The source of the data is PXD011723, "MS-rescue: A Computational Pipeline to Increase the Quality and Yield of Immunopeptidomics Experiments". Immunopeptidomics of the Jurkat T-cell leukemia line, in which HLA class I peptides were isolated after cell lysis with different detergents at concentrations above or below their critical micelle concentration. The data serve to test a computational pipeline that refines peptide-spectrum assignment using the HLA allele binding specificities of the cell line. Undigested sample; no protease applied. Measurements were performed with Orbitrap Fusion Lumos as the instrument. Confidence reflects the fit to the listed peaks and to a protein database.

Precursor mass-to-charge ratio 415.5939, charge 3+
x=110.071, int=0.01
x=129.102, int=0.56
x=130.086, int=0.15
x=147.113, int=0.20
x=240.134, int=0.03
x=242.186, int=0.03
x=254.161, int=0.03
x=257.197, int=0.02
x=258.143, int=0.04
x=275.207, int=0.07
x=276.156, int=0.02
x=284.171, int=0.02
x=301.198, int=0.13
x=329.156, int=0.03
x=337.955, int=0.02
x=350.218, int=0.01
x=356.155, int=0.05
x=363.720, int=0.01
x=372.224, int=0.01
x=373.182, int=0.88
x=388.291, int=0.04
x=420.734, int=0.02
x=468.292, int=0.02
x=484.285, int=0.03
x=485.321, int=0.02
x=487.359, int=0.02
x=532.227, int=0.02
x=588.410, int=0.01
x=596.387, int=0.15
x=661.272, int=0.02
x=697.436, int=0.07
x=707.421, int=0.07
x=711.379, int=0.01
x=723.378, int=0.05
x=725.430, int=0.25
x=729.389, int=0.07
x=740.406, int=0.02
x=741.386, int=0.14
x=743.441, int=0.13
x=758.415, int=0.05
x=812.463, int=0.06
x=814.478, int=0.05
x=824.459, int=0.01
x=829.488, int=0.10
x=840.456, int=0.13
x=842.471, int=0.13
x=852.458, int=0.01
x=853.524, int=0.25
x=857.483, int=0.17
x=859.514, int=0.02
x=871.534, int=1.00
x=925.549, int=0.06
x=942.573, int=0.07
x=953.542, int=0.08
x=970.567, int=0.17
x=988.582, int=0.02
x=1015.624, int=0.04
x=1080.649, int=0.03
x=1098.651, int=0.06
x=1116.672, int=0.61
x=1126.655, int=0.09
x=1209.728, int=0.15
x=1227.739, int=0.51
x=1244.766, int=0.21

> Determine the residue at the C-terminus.
Lysine, symbol K.

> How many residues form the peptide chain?
11 amino acid residues.

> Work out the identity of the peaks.
147.11,y1
275.21,y2
388.29,y3
487.36,y4
588.41,y5
1015.62,y9
1116.67,y10
758.42,b7
857.48,b8
970.57,b9
129.10,y1-H2O
130.09,y1-NH3
257.20,y2-H2O
740.41,b7-H2O
741.39,b7-NH3
840.46,b8-NH3
420.73,b8-NH3^2
953.54,b9-NH3
1080.65,b10-H2O
829.49,a8
942.57,a9
1244.77,precursor

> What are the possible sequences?
KTRPSSTVIKK [secure, 99%]